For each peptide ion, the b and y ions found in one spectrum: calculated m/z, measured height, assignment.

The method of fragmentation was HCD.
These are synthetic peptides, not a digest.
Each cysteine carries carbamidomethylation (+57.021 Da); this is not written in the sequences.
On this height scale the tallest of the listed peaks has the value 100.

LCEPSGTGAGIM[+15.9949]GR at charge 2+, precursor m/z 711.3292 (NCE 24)
(232.140,5) y2+
(274.122,38) b2+
(379.176,6) y3+
(403.165,51) b3+
(492.260,2) y4+
(510.251,38) y11++
(549.281,10) y5+
(574.772,18) y12++
(587.249,2) b5+
(620.318,4) y6+
(644.271,3) b6+
(654.787,10) y13++
(677.340,17) y7+
(745.319,6) b7+
(778.388,6) y8+
(802.340,2) b8+
(835.409,9) y9+
(873.377,3) b9+
(922.441,7) y10+
(1019.494,100) y11+
(1043.483,2) b11+
(1148.536,28) y12+

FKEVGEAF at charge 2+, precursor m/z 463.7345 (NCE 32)
(166.086,100) y1+
(237.123,23) y2+
(276.171,10) b2+
(345.676,2) b6++
(405.213,10) b3+
(504.282,4) b4+
(561.303,3) b5+
(690.346,13) b6+
(761.383,9) b7+
(779.393,4) y7+

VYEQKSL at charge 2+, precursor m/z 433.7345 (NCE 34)
(132.102,14) y1+
(219.134,11) y2+
(263.139,28) b2+
(347.229,100) y3+
(368.187,19) b6++
(384.200,6) y6++
(392.182,3) b3+
(475.287,32) y4+
(604.330,42) y5+
(735.367,3) b6+
(767.393,43) y6+

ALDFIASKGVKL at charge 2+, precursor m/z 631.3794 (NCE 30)
(132.102,21) y1+
(185.128,45) b2+
(260.197,53) y2+
(300.155,89) b3+
(408.271,3) y8++
(416.287,16) y4+
(447.224,55) b4+
(481.805,21) y9++
(539.319,42) y10++
(544.382,11) y5+
(560.308,13) b5+
(565.832,5) b11++
(595.861,16) y11++
(702.451,100) y7+
(718.377,5) b7+
(815.535,61) y8+
(903.493,8) b9+
(962.603,34) y9+
(1002.562,34) b10+
(1077.630,58) y10+

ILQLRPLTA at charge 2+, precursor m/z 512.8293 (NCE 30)
(191.103,10) y2+
(227.175,31) b2+
(355.234,9) b3+
(361.240,1) b6++
(399.745,3) y7++
(401.239,6) y4+
(456.287,5) y8++
(468.318,2) b4+
(557.341,12) y5+
(624.419,8) b5+
(670.425,37) y6+
(721.472,2) b6+
(798.483,100) y7+
(834.556,8) b7+
(911.567,19) y8+
(935.604,2) b8+

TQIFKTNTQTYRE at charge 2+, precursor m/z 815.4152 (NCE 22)
(230.114,100) b2+
(304.162,10) y2+
(343.198,79) b3+
(467.225,10) y3+
(490.266,35) b4+
(568.273,17) y4+
(570.786,10) y9++
(618.361,13) b5+
(644.320,40) y10++
(696.331,12) y5+
(700.862,85) y11++
(719.409,17) b6+
(741.889,43) b12++
(764.891,10) y12++
(797.379,24) y6+
(833.452,8) b7+
(911.422,27) y7+
(934.499,5) b8+
(1012.469,77) y8+
(1062.558,5) b9+
(1140.564,37) y9+
(1163.605,4) b10+
(1287.633,47) y10+
(1326.669,4) b11+
(1400.717,17) y11+

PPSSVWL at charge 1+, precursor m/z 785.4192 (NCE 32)
(195.113,23) b2+
(282.145,32) b3+
(318.181,22) y2+
(369.177,60) b4+
(468.245,100) b5+
(654.325,40) b6+
(688.366,29) y6+

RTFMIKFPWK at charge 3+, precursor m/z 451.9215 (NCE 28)
(147.113,52) y1+
(258.156,5) b2+
(289.160,5) y4++
(333.192,19) y2+
(353.208,13) y5++
(405.224,57) b3+
(430.245,86) y3+
(462.760,25) b7++
(511.286,16) b8++
(536.265,100) b4+
(577.313,71) y4+
(604.326,21) b9++
(649.349,86) b5+
(705.408,46) y5+
(777.444,25) b6+
(818.492,17) y6+
(924.512,14) b7+

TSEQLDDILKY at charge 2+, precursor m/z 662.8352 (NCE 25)
(182.081,30) y1+
(189.087,46) b2+
(310.176,100) y2+
(318.130,13) b3+
(423.260,31) y3+
(446.188,30) b4+
(504.274,6) y8++
(536.344,12) y4+
(559.272,19) b5+
(568.795,21) y9++
(572.298,7) b10++
(612.311,7) y10++
(651.371,19) y5+
(674.299,9) b6+
(766.398,67) y6+
(789.326,17) b7+
(879.482,75) y7+
(902.410,36) b8+
(1007.541,55) y8+
(1015.494,41) b9+
(1136.583,55) y9+
(1143.589,4) b10+
(1223.615,13) y10+

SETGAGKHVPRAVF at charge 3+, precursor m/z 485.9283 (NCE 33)
(166.086,8) y1+
(217.082,41) b2+
(295.176,2) y5++
(318.130,3) b3+
(384.685,2) b8++
(413.240,9) y7++
(477.288,3) y8++
(492.293,2) y4+
(505.798,7) y9++
(541.317,8) y10++
(569.828,32) y11++
(589.346,75) y5+
(620.352,100) y12++
(645.849,2) b13++
(684.873,6) y13++
(688.414,20) y6+
(768.363,1) b8+
(825.473,25) y7+
(1010.589,2) y9+

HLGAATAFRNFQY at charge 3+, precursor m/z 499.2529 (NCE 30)
(182.081,99) y1+
(251.150,100) b2+
(308.172,10) b3+
(310.140,5) y2+
(379.209,30) b4+
(450.246,63) b5+
(463.254,7) b9++
(520.275,51) b10++
(551.294,27) b6+
(593.809,65) b11++
(622.331,13) b7+
(657.839,53) b12++
(874.421,17) y6+
(945.458,7) y7+

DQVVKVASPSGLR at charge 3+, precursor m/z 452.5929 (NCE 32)
(175.119,57) y1+
(244.093,83) b2+
(265.158,77) y5++
(288.203,11) y2+
(343.161,30) b3+
(345.224,28) y3+
(414.235,9) b8++
(432.257,68) y4+
(442.230,17) b4+
(457.775,30) y9++
(507.309,9) y10++
(529.309,100) y5+
(556.843,6) y11++
(616.341,40) y6+
(669.393,21) b6+
(687.378,64) y7+
(740.430,4) b7+
(786.447,57) y8+
(827.462,4) b8+
(914.542,13) y9+

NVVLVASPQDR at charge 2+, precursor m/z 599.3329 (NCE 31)
(175.119,16) y1+
(214.119,75) b2+
(313.187,75) b3+
(426.271,26) b4+
(515.257,23) y4+
(525.340,6) b5+
(602.289,42) y5+
(673.326,93) y6+
(772.395,87) y7+
(885.479,100) y8+
(984.547,74) y9+

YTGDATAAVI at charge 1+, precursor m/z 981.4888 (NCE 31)
(265.118,50) b2+
(437.167,100) b4+
(508.204,63) b5+
(609.251,62) b6+
(680.289,52) b7+
(751.326,90) b8+
(850.394,37) b9+